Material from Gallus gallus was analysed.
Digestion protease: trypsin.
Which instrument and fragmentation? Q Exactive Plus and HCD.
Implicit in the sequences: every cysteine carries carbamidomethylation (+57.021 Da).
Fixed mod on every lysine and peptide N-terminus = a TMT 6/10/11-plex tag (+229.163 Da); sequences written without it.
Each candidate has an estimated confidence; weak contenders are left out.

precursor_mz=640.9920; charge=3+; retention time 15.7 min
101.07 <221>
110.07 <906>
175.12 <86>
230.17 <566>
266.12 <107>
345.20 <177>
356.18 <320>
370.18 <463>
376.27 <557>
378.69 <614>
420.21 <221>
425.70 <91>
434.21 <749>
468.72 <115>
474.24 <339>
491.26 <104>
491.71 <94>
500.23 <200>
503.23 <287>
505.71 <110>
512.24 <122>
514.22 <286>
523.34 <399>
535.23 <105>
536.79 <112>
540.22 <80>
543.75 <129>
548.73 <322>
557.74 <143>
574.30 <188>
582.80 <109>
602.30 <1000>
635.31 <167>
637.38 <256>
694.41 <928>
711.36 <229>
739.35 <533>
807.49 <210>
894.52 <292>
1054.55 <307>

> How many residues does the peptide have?
Peptide length = 12 residues.

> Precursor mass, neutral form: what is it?
Result 1919.954 Da; calc: (m/z − 1.00728) × 3.

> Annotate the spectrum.
y1	376.27
y2	523.34
y3	637.38
y4	694.41
y5	807.49
y6	894.52
y7	1054.55
b1	345.20
b2	474.24
b3	602.30
b4	739.35
b4^2+	370.18
b5^2+	434.21
b6^2+	514.22
b7^2+	557.74
y8-H2O^2+	582.80
b5-NH3^2+	425.70
b6-NH3^2+	505.71
b7-H2O^2+	548.73
a3	574.30
a4	711.36
prec-NH3^3+	635.31
internal QH	266.12
imm Q	101.07
imm H	110.07
cleaved tag	230.17

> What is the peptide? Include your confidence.
- DEQHQCSLGNFK	very high

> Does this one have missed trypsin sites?
Zero.

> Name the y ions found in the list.
y1, y2, y3, y4, y5, y6 and y7.

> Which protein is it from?
Extended synaptotagmin 2 (ESYT2, A0A8V1A5Y4), residues 593 to 604.